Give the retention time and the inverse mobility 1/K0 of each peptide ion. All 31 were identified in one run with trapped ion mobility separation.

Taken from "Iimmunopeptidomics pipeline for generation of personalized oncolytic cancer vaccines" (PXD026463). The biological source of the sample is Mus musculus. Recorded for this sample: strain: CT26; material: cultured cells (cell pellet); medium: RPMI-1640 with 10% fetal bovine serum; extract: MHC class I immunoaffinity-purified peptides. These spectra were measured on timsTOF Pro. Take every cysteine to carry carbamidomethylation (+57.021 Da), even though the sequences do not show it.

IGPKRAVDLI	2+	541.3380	16.7	0.913
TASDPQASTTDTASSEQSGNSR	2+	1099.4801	9.7	1.221
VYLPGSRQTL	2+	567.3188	16.7	0.925
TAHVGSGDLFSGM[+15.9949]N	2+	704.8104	16.2	1.000
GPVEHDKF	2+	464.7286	10.8	0.827
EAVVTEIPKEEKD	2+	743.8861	14.7	1.071
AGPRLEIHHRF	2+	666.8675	10.5	1.008
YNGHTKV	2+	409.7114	3.9	0.776
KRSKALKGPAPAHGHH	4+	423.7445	3.5	0.814
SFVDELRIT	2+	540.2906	23.8	0.912
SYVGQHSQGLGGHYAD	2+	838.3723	11.8	1.097
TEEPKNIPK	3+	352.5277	8.4	0.751
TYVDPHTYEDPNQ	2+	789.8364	15.3	1.053
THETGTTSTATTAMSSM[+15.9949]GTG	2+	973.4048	11.2	1.189
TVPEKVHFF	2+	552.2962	17.7	0.912
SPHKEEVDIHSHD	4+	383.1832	1.9	0.721
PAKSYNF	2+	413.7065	15.6	0.772
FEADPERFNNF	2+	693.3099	20.4	0.981
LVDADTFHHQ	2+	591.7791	14.9	0.976
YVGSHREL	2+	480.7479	9.5	0.863
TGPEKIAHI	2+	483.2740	11.1	0.876
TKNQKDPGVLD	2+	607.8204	7.8	0.903
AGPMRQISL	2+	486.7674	16.7	0.831
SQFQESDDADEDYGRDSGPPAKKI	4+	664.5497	13.3	0.896
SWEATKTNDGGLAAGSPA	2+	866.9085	15.7	1.086
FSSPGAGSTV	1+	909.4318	14.5	1.007
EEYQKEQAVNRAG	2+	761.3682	9.0	1.005
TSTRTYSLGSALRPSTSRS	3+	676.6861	12.9	0.970
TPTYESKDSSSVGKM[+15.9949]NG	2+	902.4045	9.3	1.164
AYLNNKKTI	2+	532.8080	9.7	0.914
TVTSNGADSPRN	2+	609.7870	0.1	0.903